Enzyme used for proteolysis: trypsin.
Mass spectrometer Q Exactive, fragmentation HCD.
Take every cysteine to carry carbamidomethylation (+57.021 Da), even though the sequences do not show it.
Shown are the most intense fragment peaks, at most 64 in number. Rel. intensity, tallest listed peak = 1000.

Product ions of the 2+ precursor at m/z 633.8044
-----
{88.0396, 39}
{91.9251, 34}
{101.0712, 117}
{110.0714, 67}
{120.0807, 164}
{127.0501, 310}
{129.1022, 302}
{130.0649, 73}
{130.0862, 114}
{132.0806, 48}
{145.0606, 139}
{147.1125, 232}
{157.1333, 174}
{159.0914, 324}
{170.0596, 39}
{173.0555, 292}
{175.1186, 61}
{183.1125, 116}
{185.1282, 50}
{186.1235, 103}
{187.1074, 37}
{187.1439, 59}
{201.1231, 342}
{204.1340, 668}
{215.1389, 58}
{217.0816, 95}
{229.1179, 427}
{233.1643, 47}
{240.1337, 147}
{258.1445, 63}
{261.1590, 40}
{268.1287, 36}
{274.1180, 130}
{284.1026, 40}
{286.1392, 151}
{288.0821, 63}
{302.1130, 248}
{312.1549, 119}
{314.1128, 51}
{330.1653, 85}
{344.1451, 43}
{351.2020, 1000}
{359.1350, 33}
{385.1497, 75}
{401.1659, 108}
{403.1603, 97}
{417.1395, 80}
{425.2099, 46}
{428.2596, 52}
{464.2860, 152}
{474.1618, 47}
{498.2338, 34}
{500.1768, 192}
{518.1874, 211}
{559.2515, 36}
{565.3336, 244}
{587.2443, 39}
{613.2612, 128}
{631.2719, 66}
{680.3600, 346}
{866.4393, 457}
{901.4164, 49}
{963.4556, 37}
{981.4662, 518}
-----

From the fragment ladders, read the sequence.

Since the precursor at m/z 633.8044 has charge 2+, its neutral mass is 1265.594 Da.

Starting from water plus a proton (19.018), the y series reads from the C-terminus:
y1 147.1125: +128.0947 = K
y2 204.1340: +57.0215 = G
y3 351.2020: +147.0680 = F
y4 464.2860: +113.0840 = L/I
y5 565.3336: +101.0476 = T
y6 680.3600: +115.0264 = D
y7 866.4393: +186.0793 = W
y8 981.4662: +115.0269 = D
Difference between MH+ and the last y ion: 285.14 = tentatively E + R, or V + W, order unknown

Reading the b ions from the N-terminus, with a proton (1.007) as the start:
b2 173.0555: +172.0482 = tentatively D + G, order unknown
b3 286.1392: +113.0837 = L/I
b4 401.1659: +115.0267 = D
b5 587.2443: +186.0784 = W

These steps get as far as [gap 172.0482]LDWDTLFGK, leaving the gaps open. L stands for leucine or isoleucine, which have the same mass.

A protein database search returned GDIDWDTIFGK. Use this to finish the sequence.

Gap 172.0482 -> GD (172.048)
Total: 1265.593 Da calculated, 1265.594 Da from the precursor.

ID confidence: secure, 99%
Matched peaks: 88.0396: immonium D, 120.0807: immonium F, 129.1022: y1-H2O+, 130.0862: y1-NH3+, 145.0606: a2+, 147.1125: y1+, 159.0914: immonium W, 173.0555: b2+, 186.1235: y2-H2O+, 187.1074: y2-NH3+, 187.1439: internal TI-CO, 201.1231: internal DI-CO, 204.1340: y2+, 215.1389: internal TI, 217.0816: internal DT, 229.1179: internal DI, 233.1643: internal IF-CO, 258.1445: a3+, 261.1590: internal IF, 268.1287: b3-H2O+, 274.1180: internal DW-CO, 286.1392: b3+, 302.1130: internal DW, 312.1549: internal DTI-H2O, 330.1653: internal DTI, 344.1451: internal DID, 351.2020: y3+, 385.1497: internal WDT-H2O, 401.1659: b4+, 403.1603: internal WDT, 417.1395: internal DWD, 425.2099: y7-NH3++, 464.2860: y4+, 518.1874: internal DWDT, 559.2515: a5+, 565.3336: y5+, 587.2443: b5+, 680.3600: y6+, 866.4393: y7+, 963.4556: y8-H2O+, 981.4662: y8+